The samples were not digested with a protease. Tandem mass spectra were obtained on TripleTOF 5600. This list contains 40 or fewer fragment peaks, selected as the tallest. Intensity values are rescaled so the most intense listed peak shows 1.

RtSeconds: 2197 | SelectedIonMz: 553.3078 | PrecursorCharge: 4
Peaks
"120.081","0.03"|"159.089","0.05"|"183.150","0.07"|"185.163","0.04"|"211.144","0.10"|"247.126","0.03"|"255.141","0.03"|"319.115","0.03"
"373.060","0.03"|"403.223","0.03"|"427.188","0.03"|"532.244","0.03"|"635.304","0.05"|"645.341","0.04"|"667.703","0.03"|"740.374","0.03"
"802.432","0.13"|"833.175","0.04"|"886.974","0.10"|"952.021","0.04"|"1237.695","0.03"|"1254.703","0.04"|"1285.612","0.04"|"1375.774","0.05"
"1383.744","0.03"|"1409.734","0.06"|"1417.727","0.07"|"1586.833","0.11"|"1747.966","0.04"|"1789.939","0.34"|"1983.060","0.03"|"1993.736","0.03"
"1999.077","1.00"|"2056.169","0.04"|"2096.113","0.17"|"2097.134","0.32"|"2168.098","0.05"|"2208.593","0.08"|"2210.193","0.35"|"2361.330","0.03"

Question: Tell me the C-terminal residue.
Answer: Methionine (M).

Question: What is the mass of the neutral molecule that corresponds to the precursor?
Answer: The neutral mass is 2209.202 Da, from (m/z − 1.00728) × 4.

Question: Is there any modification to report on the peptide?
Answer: None.

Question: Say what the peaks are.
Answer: 159.089 [immonium W]; 183.150 [a2]; 211.144 [b2]; 403.223 [y3]; 532.244 [y4]; 802.432 [y12^2]; 886.974 [y13-17^2]; 952.021 [y14^2]; 1237.695 [y10-17]; 1254.703 [y10]; 1417.727 [y11]; 1586.833 [y12-17]; 1789.939 [y13]; 1983.060 [y15-17]; 2097.134 [y16]; 2210.193 [precursor]

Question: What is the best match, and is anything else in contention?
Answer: {"LPPLWWYIVTRPRERPM": "99%"}

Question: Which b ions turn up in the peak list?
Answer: b2.